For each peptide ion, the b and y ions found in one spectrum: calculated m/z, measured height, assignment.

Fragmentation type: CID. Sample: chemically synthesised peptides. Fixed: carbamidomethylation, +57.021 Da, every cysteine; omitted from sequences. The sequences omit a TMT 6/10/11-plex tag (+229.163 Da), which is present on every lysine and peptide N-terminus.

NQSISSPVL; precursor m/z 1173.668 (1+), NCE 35
[344.213, 3%] <b1>
[472.272, 13%] <b2>
[559.304, 36%] <b3>
[615.371, 3%] <y6>
[672.388, 46%] <b4>
[759.420, 46%] <b5>
[830.462, 2%] <y8>
[846.452, 100%] <b6>
[943.505, 5%] <b7>
[1042.573, 86%] <b8>

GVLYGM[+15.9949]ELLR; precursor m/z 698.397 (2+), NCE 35
[287.192, 24%] <b1>
[288.203, 5%] <y2>
[386.260, 73%] <b2>
[401.287, 91%] <y3>
[499.344, 92%] <b3>
[530.330, 8%] <y4>
[662.407, 63%] <b4>
[677.365, 9%] <y5>
[719.429, 26%] <b5>
[734.387, 34%] <y6>
[866.464, 18%] <b6>
[897.450, 62%] <y7>
[995.507, 100%] <b7>
[1010.534, 72%] <y8>
[1108.591, 58%] <b8>
[1109.602, 17%] <y9>
[1221.675, 67%] <b9>

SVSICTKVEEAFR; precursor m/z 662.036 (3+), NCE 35
[317.202, 8%] <b1>
[322.187, 3%] <y2>
[393.224, 45%] <y3>
[416.271, 11%] <b2>
[503.303, 9%] <b3>
[522.267, 30%] <y4>
[554.322, 8%] <y7²⁺>
[604.845, 14%] <y8²⁺>
[616.387, 20%] <b4>
[617.865, 37%] <b7²⁺>
[651.310, 21%] <y5>
[667.399, 17%] <b8²⁺>
[684.861, 6%] <y9²⁺>
[731.921, 86%] <b9²⁺>
[741.403, 8%] <y10²⁺>
[750.378, 9%] <y6>
[776.417, 6%] <b5>
[784.919, 22%] <y11²⁺>
[796.442, 100%] <b10²⁺>
[831.960, 77%] <b11²⁺>
[834.453, 21%] <y12²⁺>
[905.495, 55%] <b12²⁺>
[1107.636, 2%] <y7>
[1368.714, 2%] <y9>

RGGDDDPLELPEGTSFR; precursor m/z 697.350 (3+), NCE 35
[453.738, 7%] <y8²⁺>
[471.728, 7%] <b7²⁺>
[730.368, 7%] <b5>
[762.381, 7%] <b12²⁺>
[793.384, 100%] <y7>
[795.868, 7%] <y14²⁺>
[845.395, 21%] <b6>
[906.468, 21%] <y8>
[1035.510, 11%] <y9>
[1184.574, 7%] <b9>
[1245.647, 82%] <y11>
[1297.659, 7%] <b10>
[1360.674, 11%] <y12>

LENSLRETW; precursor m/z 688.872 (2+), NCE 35
[205.097, 6%] <y1>
[306.145, 9%] <y2>
[343.254, 24%] <b1>
[471.782, 35%] <b6²⁺>
[472.297, 68%] <b2>
[517.749, 6%] <y8²⁺>
[536.303, 44%] <b7²⁺>
[586.827, 100%] <b8²⁺>
[591.289, 9%] <y4>
[673.372, 32%] <b4>
[704.373, 9%] <y5>
[786.456, 32%] <b5>
[791.405, 15%] <y6>
[905.448, 44%] <y7>
[942.557, 6%] <b6>
[1034.490, 32%] <y8>

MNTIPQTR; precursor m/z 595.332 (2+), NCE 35
[175.119, 4%] <y1>
[276.167, 2%] <y2>
[361.211, 15%] <b1>
[404.225, 2%] <y3>
[475.254, 16%] <b2>
[501.278, 51%] <y4>
[576.301, 43%] <b3>
[614.362, 11%] <y5>
[689.385, 100%] <b4>
[715.410, 12%] <y6>
[786.438, 2%] <b5>
[829.453, 41%] <y7>
[914.497, 13%] <b6>
[1015.544, 13%] <b7>

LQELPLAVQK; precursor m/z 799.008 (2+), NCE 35
[343.254, 13%] <b1>
[376.276, 13%] <y1>
[442.792, 3%] <y6²⁺>
[471.313, 15%] <b2>
[504.334, 22%] <y2>
[563.855, 1%] <y8²⁺>
[600.355, 66%] <b3>
[603.403, 16%] <y3>
[674.440, 15%] <y4>
[713.440, 75%] <b4>
[787.524, 3%] <y5>
[810.492, 3%] <b5>
[884.577, 100%] <y6>
[923.576, 10%] <b6>
[994.613, 14%] <b7>
[997.661, 24%] <y7>
[1093.682, 12%] <b8>
[1126.703, 9%] <y8>
[1221.740, 8%] <b9>
[1254.762, 12%] <y9>

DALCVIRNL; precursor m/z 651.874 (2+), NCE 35
[246.145, 2%] <y2>
[345.197, 52%] <b1>
[402.246, 9%] <y3>
[416.234, 21%] <b2>
[515.330, 33%] <y4>
[529.318, 76%] <b3>
[586.326, 100%] <b8²⁺>
[614.398, 10%] <y5>
[689.349, 34%] <b4>
[774.429, 22%] <y6>
[788.417, 57%] <b5>
[887.513, 16%] <y7>
[901.501, 32%] <b6>
[958.550, 52%] <y8>
[1057.603, 3%] <b7>

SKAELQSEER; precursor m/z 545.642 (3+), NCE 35
[175.119, 19%] <y1>
[217.106, 2%] <y3²⁺>
[304.162, 27%] <y2>
[317.202, 4%] <b1>
[337.734, 10%] <b2²⁺>
[373.252, 8%] <b3²⁺>
[433.204, 4%] <y3>
[437.774, 44%] <b4²⁺>
[445.714, 2%] <y7²⁺>
[481.233, 4%] <y8²⁺>
[494.316, 28%] <b5²⁺>
[520.236, 8%] <y4>
[558.345, 42%] <b6²⁺>
[601.861, 27%] <b7²⁺>
[648.295, 5%] <y5>
[659.862, 11%] <y9²⁺>
[666.382, 68%] <b8²⁺>
[674.460, 2%] <b2>
[730.904, 100%] <b9²⁺>
[745.497, 1%] <b3>
[761.379, 18%] <y6>
[874.540, 2%] <b4>
[890.421, 3%] <y7>
[961.458, 3%] <y8>
[987.624, 2%] <b5>
[1115.682, 1%] <b6>

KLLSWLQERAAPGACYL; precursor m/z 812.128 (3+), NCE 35
[295.165, 2%] <y2>
[350.760, 1%] <b2²⁺>
[407.302, 4%] <b3²⁺>
[450.818, 3%] <b4²⁺>
[455.196, 2%] <y3>
[543.857, 4%] <b5²⁺>
[587.428, 1%] <b1>
[600.399, 4%] <b6²⁺>
[618.296, 1%] <y11²⁺>
[664.429, 4%] <b7²⁺>
[680.307, 29%] <y6>
[700.512, 1%] <b2>
[728.950, 4%] <b8²⁺>
[751.344, 2%] <y7>
[767.877, 19%] <y13²⁺>
[842.519, 9%] <b10²⁺>
[878.038, 100%] <b11²⁺>
[900.628, 1%] <b4>
[926.564, 1%] <b12²⁺>
[955.075, 8%] <b13²⁺>
[978.483, 2%] <y9>
[990.593, 29%] <b14²⁺>
[1070.609, 37%] <b15²⁺>
[1107.525, 2%] <y10>
[1152.140, 6%] <b16²⁺>
[1235.584, 3%] <y11>
[1348.668, 1%] <y12>

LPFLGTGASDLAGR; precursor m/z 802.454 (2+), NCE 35
[343.254, 31%] <b1>
[416.262, 21%] <y4>
[440.307, 1%] <b2>
[531.289, 1%] <y5>
[587.375, 7%] <b3>
[618.321, 2%] <y6>
[631.330, 5%] <y13²⁺>
[689.358, 2%] <y7>
[700.460, 11%] <b4>
[746.379, 8%] <y8>
[757.481, 4%] <b5>
[847.427, 5%] <y9>
[858.529, 3%] <b6>
[904.448, 21%] <y10>
[915.550, 2%] <b7>
[986.587, 2%] <b8>
[1017.532, 9%] <y11>
[1073.619, 1%] <b9>
[1164.601, 4%] <y12>
[1188.646, 21%] <b10>
[1261.654, 100%] <y13>
[1301.730, 2%] <b11>
[1372.767, 1%] <b12>
[1429.789, 2%] <b13>

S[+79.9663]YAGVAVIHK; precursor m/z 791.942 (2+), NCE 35
[376.276, 100%] <y1>
[397.169, 13%] <b1>
[512.329, 5%] <y8²⁺>
[513.335, 64%] <y2>
[560.232, 2%] <b2>
[593.861, 3%] <y9²⁺>
[604.307, 2%] <b9²⁺>
[626.419, 46%] <y3>
[631.269, 19%] <b3>
[688.290, 15%] <b4>
[725.487, 30%] <y4>
[796.524, 17%] <y5>
[858.396, 20%] <b6>
[895.593, 12%] <y6>
[952.614, 31%] <y7>
[957.464, 33%] <b7>
[1023.651, 24%] <y8>
[1070.548, 27%] <b8>
[1186.715, 29%] <y9>
[1207.607, 15%] <b9>

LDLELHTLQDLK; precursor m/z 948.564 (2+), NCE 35
[343.254, 6%] <b1>
[376.276, 24%] <y1>
[458.281, 68%] <b2>
[489.360, 100%] <y2>
[526.303, 2%] <b7²⁺>
[542.322, 2%] <y7²⁺>
[571.365, 20%] <b3>
[598.864, 1%] <y8²⁺>
[604.387, 22%] <y3>
[700.408, 95%] <b4>
[704.388, 5%] <b10²⁺>
[719.927, 2%] <y10²⁺>
[732.445, 27%] <y4>
[760.930, 2%] <b11²⁺>
[777.440, 3%] <y11²⁺>
[813.492, 73%] <b5>
[845.529, 37%] <y5>
[946.577, 1%] <y6>
[950.551, 24%] <b6>
[1051.599, 18%] <b7>
[1083.636, 73%] <y7>
[1164.683, 12%] <b8>
[1196.720, 46%] <y8>
[1292.741, 16%] <b9>
[1325.763, 17%] <y9>
[1407.768, 78%] <b10>
[1438.847, 37%] <y10>
[1520.852, 13%] <b11>
[1553.874, 11%] <y11>